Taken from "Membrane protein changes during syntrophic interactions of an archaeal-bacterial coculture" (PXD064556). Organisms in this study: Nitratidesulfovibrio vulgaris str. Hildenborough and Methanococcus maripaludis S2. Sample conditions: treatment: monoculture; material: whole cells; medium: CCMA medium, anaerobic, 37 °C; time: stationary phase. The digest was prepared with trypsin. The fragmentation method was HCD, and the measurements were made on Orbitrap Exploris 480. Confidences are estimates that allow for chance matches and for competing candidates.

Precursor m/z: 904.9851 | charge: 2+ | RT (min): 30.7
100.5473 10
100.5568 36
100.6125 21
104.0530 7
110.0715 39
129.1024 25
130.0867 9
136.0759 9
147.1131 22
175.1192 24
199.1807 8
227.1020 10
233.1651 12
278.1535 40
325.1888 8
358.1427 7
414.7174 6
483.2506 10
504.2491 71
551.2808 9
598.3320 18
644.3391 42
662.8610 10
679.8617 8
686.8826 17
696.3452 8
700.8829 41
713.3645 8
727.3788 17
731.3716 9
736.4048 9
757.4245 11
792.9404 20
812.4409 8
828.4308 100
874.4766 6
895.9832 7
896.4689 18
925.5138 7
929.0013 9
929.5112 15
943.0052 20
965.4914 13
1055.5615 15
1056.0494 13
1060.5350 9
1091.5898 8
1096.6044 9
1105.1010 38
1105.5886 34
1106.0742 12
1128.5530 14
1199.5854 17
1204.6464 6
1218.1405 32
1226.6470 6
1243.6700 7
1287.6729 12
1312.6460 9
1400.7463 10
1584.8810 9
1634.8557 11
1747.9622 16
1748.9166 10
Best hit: LIEEENRLVFYVER
Confidence: near certain
Theoretical neutral mass: 1807.9468 Da | Bonds covered: 8 of 13 | Source protein: Large ribosomal subunit protein uL23 (rpl23, Q6LX09) | Species: Methanococcus maripaludis
Annotation: 136.0759: immonium Y, 175.1192: y1, 199.1807: a2, 598.3320: y9²⁺, 662.8610: y10²⁺, 696.3452: y5-NH3, 713.3645: y5, 727.3788: y11²⁺, 812.4409: y6, 895.9832: p-H2O²⁺, 896.4689: p-NH3²⁺, 925.5138: y7, 1096.6044: b9, 1226.6470: b10-NH3, 1243.6700: b10, 1634.8557: b13
Probably co-isolated: IFKDLGRDDLNIIAYHPGAVPEMK (3+, m/z 904.81): 147.1131: y1, 278.1535: y2, 504.2491: y4, 828.4308: y8, 965.4914: y9, 1128.5530: y10, 1199.5854: y11, 1287.6729: b11, 1584.8810: b14